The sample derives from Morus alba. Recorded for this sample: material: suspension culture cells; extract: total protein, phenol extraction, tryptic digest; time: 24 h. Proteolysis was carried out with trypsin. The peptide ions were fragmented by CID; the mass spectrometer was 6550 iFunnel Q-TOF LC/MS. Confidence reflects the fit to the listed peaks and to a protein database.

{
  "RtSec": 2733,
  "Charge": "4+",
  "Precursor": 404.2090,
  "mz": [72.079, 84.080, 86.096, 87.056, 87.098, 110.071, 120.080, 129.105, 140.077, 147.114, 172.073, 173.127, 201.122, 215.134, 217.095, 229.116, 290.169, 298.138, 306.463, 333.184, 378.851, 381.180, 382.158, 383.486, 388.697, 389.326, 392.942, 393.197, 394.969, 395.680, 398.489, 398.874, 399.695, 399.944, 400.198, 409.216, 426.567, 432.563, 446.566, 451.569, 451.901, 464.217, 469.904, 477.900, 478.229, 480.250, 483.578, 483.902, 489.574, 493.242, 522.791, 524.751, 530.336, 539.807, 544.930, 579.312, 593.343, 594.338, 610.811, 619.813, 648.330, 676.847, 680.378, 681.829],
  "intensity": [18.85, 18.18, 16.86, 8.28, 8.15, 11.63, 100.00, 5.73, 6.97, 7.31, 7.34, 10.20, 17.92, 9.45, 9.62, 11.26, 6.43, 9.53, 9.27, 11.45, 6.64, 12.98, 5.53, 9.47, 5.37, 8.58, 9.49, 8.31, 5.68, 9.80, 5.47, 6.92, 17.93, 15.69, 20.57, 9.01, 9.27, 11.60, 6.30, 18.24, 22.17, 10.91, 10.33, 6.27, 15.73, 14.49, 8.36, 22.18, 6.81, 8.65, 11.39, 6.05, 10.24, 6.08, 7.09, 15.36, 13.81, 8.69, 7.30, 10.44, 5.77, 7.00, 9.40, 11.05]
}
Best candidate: FNGGGHINHSIFWK (0.65); alternatively FNGGGHLNHSIFWK (0.25)
Mass alone cannot separate the I and L versions.
Explained peaks for the leading candidate: imm. F (120.080) | y12³⁺ isotope (451.901) | precursor-NH3⁴⁺ isotope (400.198) | y12³⁺ (451.569) | imm. K-NH3 (84.080) | precursor-H2O⁴⁺ (399.695) | imm. L/I (86.096) | precursor-NH3⁴⁺ (399.944) | y4 (593.343) | imm. H (110.071) | y11³⁺ (432.563) | y8²⁺ (522.791) | y10²⁺ (619.813) | y5 (680.378) | y6²⁺ (409.216) | imm. N (87.056) | internal GGG (172.073) | y1 (147.114) | y10-H2O²⁺ (610.811) | y12²⁺ (676.847) | y13³⁺ (489.574) | b11³⁺ (378.851) | y11²⁺ (648.330)